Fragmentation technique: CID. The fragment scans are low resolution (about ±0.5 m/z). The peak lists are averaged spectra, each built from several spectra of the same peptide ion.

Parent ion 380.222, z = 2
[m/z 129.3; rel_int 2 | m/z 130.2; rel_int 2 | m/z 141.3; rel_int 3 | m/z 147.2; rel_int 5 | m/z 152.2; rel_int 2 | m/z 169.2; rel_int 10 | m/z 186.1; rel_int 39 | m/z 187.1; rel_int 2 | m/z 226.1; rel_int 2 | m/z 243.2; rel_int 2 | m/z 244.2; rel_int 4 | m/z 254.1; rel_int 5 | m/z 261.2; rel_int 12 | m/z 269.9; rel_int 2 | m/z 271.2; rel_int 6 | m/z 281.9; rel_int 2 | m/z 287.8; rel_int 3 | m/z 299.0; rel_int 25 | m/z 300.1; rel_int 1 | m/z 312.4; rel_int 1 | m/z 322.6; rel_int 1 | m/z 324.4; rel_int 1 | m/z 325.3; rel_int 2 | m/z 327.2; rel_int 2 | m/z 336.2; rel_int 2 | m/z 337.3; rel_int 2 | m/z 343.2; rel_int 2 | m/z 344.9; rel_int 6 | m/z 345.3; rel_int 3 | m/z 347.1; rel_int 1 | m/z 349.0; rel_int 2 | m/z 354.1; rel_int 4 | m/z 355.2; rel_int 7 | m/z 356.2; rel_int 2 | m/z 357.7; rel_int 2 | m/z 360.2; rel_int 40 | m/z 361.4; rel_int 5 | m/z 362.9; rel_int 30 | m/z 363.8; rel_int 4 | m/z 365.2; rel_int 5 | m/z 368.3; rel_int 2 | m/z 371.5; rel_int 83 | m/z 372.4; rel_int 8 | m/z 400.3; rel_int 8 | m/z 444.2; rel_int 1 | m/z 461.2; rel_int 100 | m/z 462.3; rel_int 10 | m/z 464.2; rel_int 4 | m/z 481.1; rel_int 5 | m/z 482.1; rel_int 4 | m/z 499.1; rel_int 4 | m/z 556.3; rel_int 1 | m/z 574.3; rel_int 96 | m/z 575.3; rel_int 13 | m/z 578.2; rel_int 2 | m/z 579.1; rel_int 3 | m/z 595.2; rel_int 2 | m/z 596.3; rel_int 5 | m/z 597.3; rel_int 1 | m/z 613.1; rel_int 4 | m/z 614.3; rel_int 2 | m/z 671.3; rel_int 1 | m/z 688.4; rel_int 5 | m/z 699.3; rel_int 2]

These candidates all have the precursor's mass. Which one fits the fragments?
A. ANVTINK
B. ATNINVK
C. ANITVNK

The answer is C. Counting the matched b and y ions gives 9 for A, 6 for B and 13 for C.

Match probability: 0.99
Interpreted peaks: 147.2 -> y1, 261.2 -> y2, 360.2 -> y3, 461.2 -> y4, 574.3 -> y5, 688.4 -> y6, 186.1 -> b2, 299.0 -> b3, 400.3 -> b4, 244.2 -> y2-NH3, 343.2 -> y3-NH3, 169.2 -> b2-NH3, 596.3 -> b6-NH3, 271.2 -> a3, 371.5 -> parent-H2O²⁺, 361.4 -> y3 13C, 462.3 -> y4 13C, 575.3 -> y5 13C, 597.3 -> b6-NH3 13C